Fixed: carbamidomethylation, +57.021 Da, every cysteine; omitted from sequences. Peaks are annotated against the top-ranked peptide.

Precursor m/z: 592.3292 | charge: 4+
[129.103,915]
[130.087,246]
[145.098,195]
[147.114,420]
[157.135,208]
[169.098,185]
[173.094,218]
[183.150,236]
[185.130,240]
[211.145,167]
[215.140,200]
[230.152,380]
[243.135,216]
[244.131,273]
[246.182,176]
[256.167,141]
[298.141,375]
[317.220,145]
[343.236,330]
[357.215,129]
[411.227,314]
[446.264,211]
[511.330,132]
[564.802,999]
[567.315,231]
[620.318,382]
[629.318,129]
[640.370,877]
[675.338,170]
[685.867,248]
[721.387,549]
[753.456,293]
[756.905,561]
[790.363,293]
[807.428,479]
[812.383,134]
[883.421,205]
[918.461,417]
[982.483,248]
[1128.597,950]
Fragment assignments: 147.114 = y1 +K, 246.182 = y2 +V, 317.220 = y3 +A, 446.264 = y4 +E, 675.338 = y6 +ND, 790.363 = y7 +D, 918.461 = y8 +K, 1128.597 = y10 +PI, 564.802 = y10(2+), 629.318 = y11(2+) +E, 685.867 = y12(2+) +L, 721.387 = y13(2+) +A, 756.905 = y14(2+) +A, 807.428 = y15(2+) +T, 230.152 = b2 +TK, 343.236 = b3 +I, 511.330 = b5 +PA, 256.167 = b5(2+), 640.370 = b6 +E, 753.456 = b7 +L, 129.103 = y1-H2O, 130.087 = y1-NH3, 620.318 = y11-H2O(2+), 145.098 = int TA-CO, 157.135 = int AL-CO, 169.098 = int PA, 173.094 = int TA, 183.150 = int IP-CO, 185.130 = int AL, 211.145 = int IP, 215.140 = int LT, 243.135 = int EL, 244.131 = int KD, 298.141 = int PAE, 357.215 = int IKD, 411.227 = int IPAE
Putative peptide: TKIPAELTAALEPIKDNDEAVK
P(correct): 0.99
PTMs: none | Molecular formula: C104H176N26O36 | Precursor error: +5.8 ppm | Matched intensity: 94% | Cleavages seen: 17 of 21 | Precursor neutral mass: 2365.288 Da | Residues whose order the peaks leave open: T1-K2, P4-A5, P13-I14, N17-D18

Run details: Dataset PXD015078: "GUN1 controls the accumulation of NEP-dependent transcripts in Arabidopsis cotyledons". The sample originates from Arabidopsis thaliana. Sample conditions: strain: Col-0; genotype: wild type; material: seedlings (cotyledons); treatment: lincomycin; time: 6 days after sowing; extract: soluble protein fraction. Proteins were cut into peptides with trypsin. Spectrometer: Q Exactive.